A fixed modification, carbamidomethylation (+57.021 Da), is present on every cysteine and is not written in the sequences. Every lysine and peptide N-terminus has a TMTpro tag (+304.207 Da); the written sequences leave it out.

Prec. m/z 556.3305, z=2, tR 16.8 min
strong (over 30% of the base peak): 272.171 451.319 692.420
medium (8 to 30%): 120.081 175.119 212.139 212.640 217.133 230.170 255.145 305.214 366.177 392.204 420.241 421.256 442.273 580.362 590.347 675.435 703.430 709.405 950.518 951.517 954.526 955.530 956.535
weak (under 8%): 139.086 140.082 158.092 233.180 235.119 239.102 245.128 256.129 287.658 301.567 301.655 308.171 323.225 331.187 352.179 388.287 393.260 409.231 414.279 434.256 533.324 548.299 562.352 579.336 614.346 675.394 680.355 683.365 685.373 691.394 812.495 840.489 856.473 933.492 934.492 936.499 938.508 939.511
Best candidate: DLGLHPR [very strong, 99%]
Molecular formula: C43[13C]7H83N13[15N]2O13
Bonds covered: 6 of 6
Protein match: Disco-interacting protein 2 homolog C (Dip2c, D3ZZB0)
Neutral mass: 1110.646 Da
Assignments:
692.420 y6
272.171 y2
703.430 b4
590.347 b3
420.241 b1
255.145 y2-NH3
175.119 y1
305.214 whole tag
421.256 internal-LGLH
675.435 a4
392.204 y3-NH3
158.092 y1-NH3
235.119 internal-HP
675.394 y6-NH3
409.231 y3
812.495 a5
533.324 b2
562.352 a3
308.171 internal-GLH
579.336 y5
840.489 b5

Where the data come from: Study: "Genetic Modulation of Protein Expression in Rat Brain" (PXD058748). Species sampled: Rattus norvegicus. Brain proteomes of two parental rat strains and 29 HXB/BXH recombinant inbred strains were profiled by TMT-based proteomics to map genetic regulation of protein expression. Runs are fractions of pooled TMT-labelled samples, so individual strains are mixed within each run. Experimental condition: material: whole brain. Proteins were subjected to digestion with trypsin. Instrument used: Orbitrap Fusion. Fragmentation used: HCD.